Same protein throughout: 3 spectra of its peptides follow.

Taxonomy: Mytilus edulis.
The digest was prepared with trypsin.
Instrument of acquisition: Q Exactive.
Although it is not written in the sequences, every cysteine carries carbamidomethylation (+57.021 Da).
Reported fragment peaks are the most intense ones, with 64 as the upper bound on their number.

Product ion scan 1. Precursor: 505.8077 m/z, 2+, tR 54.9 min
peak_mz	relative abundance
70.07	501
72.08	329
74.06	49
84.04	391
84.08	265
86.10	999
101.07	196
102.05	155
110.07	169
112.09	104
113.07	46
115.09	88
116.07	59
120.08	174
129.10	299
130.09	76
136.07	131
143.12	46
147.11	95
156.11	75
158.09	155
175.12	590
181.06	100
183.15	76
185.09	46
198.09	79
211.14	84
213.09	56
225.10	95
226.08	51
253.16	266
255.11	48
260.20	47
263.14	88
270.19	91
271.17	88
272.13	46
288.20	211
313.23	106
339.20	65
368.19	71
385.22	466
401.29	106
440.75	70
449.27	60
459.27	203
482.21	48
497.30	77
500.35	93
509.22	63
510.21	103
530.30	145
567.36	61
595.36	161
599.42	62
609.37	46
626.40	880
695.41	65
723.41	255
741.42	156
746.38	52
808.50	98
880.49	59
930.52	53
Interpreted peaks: 175.12 [y1] | 288.20 [y2] | 626.40 [y5] | 741.42 [y6] | 449.27 [y7^2+] | 270.19 [b2] | 385.22 [b3] | 595.36 [b5] | 723.41 [b6] | 158.09 [y1-NH3] | 271.17 [y2-NH3] | 609.37 [y5-NH3] | 880.49 [y7-NH3] | 440.75 [y7-NH3^2+] | 253.16 [b2-NH3] | 368.19 [b3-NH3] | 567.36 [a5] | 695.41 [a6] | 497.30 [prec-NH3^2+] | 183.15 [int PL-CO] | 185.09 [int DP-CO] | 211.14 [int PL] | 213.09 [int DP] | 272.13 [int RD] | 339.20 [int PLQ] | 70.07 [imm. P] | 84.04 [imm. Q-NH3] | 86.10 [imm. L/I] | 101.07 [imm. Q] | 112.09 [imm. R-NH3]
What it could be:
1) LRDPLQLR - 99%

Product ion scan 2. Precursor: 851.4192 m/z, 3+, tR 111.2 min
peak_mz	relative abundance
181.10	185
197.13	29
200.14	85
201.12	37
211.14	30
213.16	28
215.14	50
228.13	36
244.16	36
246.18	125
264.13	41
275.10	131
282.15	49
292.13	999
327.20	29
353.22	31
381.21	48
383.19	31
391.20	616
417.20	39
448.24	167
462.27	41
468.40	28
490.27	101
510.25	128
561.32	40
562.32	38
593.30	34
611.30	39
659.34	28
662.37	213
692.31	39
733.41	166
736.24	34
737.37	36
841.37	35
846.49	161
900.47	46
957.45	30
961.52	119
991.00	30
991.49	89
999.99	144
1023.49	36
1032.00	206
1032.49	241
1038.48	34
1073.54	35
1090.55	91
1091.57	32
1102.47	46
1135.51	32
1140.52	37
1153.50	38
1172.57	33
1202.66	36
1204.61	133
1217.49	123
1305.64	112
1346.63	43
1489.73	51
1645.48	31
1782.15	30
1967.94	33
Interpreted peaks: 246.18 [y2] | 448.24 [y4] | 561.32 [y5] | 662.37 [y6] | 733.41 [y7] | 846.49 [y8] | 961.52 [y9] | 1090.55 [y10] | 1204.61 [y11] | 1305.64 [y12] | 1032.00 [y19^2+] | 292.13 [b2] | 391.20 [b3] | 490.27 [b4] | 1073.54 [y10-NH3] | 1489.73 [y14-CH4SO] | 999.99 [y19-CH4SO^2+] | 1023.49 [y19-NH3^2+] | 275.10 [b2-NH3] | 264.13 [a2] | 462.27 [a4] | 197.13 [int VP] | 200.14 [int QV-CO] | 201.12 [int LS] | 215.14 [int TL] | 228.13 [int QV] | 282.15 [int PPS] | 327.20 [int QVV] | 381.21 [int VPPS] | 417.20 [int SVET] | 510.25 [int PPSVE] | 611.30 [int PPSVET]
What it could be:
1) YQVVPPSVETM(+15.99)TNEDLATLSDVK - 99%

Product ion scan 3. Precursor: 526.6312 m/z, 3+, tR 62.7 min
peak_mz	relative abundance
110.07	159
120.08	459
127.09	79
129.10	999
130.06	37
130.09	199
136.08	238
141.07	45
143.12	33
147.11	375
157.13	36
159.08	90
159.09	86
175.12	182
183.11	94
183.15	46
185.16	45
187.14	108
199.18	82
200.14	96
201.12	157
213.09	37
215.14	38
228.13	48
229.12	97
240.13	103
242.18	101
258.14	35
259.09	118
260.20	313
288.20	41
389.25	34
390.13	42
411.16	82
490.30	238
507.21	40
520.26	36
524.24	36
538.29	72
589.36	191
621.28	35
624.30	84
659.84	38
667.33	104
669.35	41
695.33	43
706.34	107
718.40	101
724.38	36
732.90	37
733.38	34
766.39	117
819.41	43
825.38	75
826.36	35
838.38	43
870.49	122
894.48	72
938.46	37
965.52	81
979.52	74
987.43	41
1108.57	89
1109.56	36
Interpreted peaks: 147.11 [y1] | 260.20 [y2] | 538.29 [y4] | 667.33 [y5] | 766.39 [y6] | 894.48 [y7] | 965.52 [y8] | 732.90 [y12^2+] | 242.18 [b2] | 659.84 [b11^2+] | 129.10 [y1-H2O] | 130.09 [y1-NH3] | 724.38 [y12-NH3^2+] | 507.21 [int VEYD] | 136.08 [imm. Y]
What it could be:
1) LKEEIAKVEYDIK - 99%

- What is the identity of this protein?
  Calcium uniporter protein (MEDL_48764, A0A8S3TRA9).

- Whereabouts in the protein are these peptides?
  YQVVPPSVETMTNEDLATLSDVK (32-54), LKEEIAKVEYDIK (194-206), LRDPLQLR (208-215).

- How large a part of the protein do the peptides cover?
  Of 227 residues, they cover 44 (19%).